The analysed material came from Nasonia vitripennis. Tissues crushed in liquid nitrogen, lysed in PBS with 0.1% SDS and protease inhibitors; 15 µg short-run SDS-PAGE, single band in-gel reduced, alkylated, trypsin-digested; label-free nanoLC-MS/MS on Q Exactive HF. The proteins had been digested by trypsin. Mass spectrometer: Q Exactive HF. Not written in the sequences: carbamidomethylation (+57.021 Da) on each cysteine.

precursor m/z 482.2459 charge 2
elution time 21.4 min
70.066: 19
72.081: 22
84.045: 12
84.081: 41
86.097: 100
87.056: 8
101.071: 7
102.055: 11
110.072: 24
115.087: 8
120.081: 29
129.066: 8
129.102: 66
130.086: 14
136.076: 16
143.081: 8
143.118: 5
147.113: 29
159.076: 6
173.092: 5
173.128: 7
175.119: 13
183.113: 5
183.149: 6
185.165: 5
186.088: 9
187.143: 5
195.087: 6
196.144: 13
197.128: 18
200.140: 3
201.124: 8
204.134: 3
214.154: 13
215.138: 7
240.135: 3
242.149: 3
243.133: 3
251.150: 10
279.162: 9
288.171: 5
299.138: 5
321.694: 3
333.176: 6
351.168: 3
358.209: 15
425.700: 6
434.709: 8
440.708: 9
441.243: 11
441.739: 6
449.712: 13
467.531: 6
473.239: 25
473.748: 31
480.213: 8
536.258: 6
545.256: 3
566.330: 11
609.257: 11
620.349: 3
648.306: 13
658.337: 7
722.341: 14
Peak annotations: 147.113 -> y1 +K, 204.134 -> y2 +G, 351.168 -> y3 +M[Oxidation], 480.213 -> y4 +E, 609.257 -> y5 +E, 722.341 -> y6 +L, 242.149 -> b2 +QI, 129.102 -> y1-H2O, 130.086 -> y1-NH3, 545.256 -> y5-CH4SO, 658.337 -> y6-CH4SO, 101.071 -> a1, 214.154 -> a2, 473.239 -> parent-H2O++, 84.045 -> E-H2O immonium, 84.081 -> K-NH3 immonium, 86.097 -> L/I immonium, 102.055 -> E immonium
Best candidate: QILEEM[Oxidation]GK
Chance of being right: 0.99
Close rivals: none
Modifications: oxidation on M6
Molecular formula: C40H70N10O15S
Monoisotopic mass: 962.4743 Da
Bond coverage: 6 of 7
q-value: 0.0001
Stretches of unproven order: Q1-I2